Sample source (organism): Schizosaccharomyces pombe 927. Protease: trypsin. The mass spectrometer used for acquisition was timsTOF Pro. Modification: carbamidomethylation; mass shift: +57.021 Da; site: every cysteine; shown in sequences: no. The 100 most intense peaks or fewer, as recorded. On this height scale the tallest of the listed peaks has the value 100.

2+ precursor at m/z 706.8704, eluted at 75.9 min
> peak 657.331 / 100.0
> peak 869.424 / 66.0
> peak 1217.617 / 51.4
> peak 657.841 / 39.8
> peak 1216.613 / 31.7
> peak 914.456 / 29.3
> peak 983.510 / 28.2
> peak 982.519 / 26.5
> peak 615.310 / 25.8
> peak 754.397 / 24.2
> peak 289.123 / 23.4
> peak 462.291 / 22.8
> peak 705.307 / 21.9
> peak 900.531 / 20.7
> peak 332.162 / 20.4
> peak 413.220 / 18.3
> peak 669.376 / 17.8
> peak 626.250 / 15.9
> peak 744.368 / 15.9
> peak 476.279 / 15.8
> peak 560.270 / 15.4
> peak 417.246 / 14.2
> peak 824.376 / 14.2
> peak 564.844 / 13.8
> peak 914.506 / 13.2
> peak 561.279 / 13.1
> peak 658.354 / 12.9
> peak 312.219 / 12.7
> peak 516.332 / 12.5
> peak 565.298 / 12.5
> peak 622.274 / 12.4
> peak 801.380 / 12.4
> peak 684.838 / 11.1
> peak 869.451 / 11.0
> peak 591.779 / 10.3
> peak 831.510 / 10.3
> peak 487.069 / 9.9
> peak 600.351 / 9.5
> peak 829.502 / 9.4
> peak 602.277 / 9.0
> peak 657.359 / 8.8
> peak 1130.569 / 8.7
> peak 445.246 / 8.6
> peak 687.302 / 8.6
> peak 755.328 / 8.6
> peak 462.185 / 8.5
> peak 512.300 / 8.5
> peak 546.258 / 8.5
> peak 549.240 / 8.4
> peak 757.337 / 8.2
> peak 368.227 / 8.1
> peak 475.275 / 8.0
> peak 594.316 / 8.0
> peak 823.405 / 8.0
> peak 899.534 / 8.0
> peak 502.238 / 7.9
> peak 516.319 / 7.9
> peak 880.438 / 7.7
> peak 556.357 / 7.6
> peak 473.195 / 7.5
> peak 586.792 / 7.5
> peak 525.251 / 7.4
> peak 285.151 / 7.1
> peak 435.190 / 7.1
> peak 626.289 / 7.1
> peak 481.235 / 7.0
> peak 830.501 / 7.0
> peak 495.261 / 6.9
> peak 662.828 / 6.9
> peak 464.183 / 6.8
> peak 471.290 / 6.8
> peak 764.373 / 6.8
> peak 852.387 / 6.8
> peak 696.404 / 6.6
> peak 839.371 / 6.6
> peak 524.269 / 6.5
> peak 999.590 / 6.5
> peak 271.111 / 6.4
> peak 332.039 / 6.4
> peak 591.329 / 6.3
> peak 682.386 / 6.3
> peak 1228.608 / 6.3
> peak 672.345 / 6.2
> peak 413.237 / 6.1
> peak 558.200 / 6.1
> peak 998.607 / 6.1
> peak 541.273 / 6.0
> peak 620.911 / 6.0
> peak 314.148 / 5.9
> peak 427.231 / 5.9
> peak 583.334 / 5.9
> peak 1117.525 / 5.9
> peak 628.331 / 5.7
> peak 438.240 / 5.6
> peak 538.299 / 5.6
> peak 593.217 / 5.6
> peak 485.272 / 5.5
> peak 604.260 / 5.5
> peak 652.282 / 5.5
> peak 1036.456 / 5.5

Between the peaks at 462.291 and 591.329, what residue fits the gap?
The separation is 129.038, consistent with glutamate (E) at residue mass 129.043.

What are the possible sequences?
VPSFIDYETTIK
Match probability: 0.99

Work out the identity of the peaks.
314.148 internal PSF-H2O | 332.162 internal PSF | 413.220 b(4)-H2O | 445.246 internal PSFI | 462.291 y(4) | 560.270 internal PSFID | 565.298 y(9)(2+) | 591.329 y(5) | 657.331 y(11)(2+) | 754.397 y(6) | 852.387 y(7)-NH3 | 869.424 y(7) | 982.519 y(8) | 1216.613 y(10)

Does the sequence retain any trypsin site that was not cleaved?
No missed sites.